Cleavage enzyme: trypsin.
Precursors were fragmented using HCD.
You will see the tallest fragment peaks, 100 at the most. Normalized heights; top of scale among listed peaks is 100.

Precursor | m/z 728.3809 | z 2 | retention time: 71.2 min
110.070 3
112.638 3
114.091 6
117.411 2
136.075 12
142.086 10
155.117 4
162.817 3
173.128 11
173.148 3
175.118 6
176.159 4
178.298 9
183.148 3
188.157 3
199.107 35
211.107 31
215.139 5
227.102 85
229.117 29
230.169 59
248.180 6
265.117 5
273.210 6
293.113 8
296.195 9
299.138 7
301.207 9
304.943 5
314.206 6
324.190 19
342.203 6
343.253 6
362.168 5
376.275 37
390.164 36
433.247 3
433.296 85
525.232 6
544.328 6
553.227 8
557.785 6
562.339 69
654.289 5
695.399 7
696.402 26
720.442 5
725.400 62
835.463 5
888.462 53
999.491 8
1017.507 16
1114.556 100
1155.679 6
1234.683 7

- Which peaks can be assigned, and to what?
  114.091 = a1, 136.075 = Imm-Y, 142.086 = b1, 199.107 = internal PE-CO, 211.107 = b2-H2O, 227.102 = internal PE, 229.117 = b2, 230.169 = whole tag, 265.117 = internal EY-CO, 293.113 = internal EY, 314.206 = a3, 324.190 = b3-H2O, 342.203 = b3, 376.275 = y1, 390.164 = internal PEY, 433.296 = y2, 544.328 = y3-H2O, 553.227 = internal PEYY, 557.785 = y7 2+, 562.339 = y3, 725.400 = y4, 888.462 = y5, 999.491 = y6-H2O, 1017.507 = y6, 1114.556 = y7

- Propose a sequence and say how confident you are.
  [+42.0106]-VSIPEYYEGK[+229.1629]
Conf.: 0.99

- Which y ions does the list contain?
  y1, y2, y3, y4, y5, y6 and y7.

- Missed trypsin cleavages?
  Missed sites: 0.